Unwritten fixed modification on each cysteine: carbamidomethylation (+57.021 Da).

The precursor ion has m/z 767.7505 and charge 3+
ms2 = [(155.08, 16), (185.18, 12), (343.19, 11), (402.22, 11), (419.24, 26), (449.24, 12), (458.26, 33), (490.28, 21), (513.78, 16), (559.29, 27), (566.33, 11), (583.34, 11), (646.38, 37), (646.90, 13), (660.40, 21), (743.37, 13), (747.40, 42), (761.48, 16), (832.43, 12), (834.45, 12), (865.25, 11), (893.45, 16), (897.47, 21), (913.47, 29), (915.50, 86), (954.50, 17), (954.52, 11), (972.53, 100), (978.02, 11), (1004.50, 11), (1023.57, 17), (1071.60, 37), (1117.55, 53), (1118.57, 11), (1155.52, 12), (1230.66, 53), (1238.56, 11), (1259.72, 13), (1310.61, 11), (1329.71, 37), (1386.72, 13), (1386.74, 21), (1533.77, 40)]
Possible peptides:
1. LPPDPNLPCILVGPGTGIAPFR [90%]
PTMs: only the fixed ones
Formula: C106H169N27O28S
Calculated mass: 2300.2351 Da
Error: -2.4 ppm
Bonds covered: 9 of 21
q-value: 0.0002
Source protein: Nitric oxide synthase 3 (Nos3, P70313)
Measured neutral mass: 2300.230 Da
Order not fixed by the main ion series: L1-N6, P8-C9, P14-I18, P20-R22
Matched peaks: 972.53 [y10] | 915.50 [y9] | 1117.55 [b10] | 1230.66 [b11] | 747.40 [b7] | 1071.60 [y11] | 1329.71 [b12] | 458.26 [y9²⁺] | 419.24 [y3] | 1386.74 [b13] | 490.28 [y4] | 155.08 [internal GP] | 834.45 [y16²⁺] | 954.52 [y10-H2O] | 1004.50 [b9]

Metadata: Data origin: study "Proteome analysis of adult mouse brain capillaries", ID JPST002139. The sample was sourced from Mus musculus. Recorded for this sample: time: adult. Protein digestion was performed with trypsin. Spectrometer: TripleTOF 5600.